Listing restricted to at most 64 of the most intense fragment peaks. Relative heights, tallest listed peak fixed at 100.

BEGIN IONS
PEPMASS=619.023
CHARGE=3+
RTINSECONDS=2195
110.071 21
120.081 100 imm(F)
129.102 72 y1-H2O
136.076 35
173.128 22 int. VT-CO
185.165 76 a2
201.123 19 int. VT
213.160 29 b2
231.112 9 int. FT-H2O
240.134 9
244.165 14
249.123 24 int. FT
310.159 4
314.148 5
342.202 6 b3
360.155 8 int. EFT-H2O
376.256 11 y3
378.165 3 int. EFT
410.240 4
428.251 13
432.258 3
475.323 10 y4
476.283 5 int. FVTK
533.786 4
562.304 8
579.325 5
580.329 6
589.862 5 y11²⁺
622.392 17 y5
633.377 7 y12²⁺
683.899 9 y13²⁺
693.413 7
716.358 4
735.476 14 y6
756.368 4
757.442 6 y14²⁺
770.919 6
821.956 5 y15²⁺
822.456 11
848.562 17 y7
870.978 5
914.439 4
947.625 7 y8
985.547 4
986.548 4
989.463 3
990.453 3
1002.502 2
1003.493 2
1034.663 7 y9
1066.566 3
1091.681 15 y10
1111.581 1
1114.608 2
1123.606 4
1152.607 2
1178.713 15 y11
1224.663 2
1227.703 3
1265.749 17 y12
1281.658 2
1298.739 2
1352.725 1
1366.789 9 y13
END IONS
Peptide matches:
1. LVEFTSSGSVLLFVTKK	secure
PTMs: none; Molecular formula: C87H143N19O25; Theoretical neutral mass: 1854.0503 Da; Bonds covered: 13 of 16; Protein's organism: Homo sapiens; Precursor neutral mass: 1854.047 Da; Order not fixed by the main ion series: L1-V2, T15-K17

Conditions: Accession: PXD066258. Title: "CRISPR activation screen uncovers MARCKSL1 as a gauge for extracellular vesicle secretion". Sampled organism(s): Homo sapiens. Proteins were subjected to digestion with trypsin. The fragments were produced by HCD.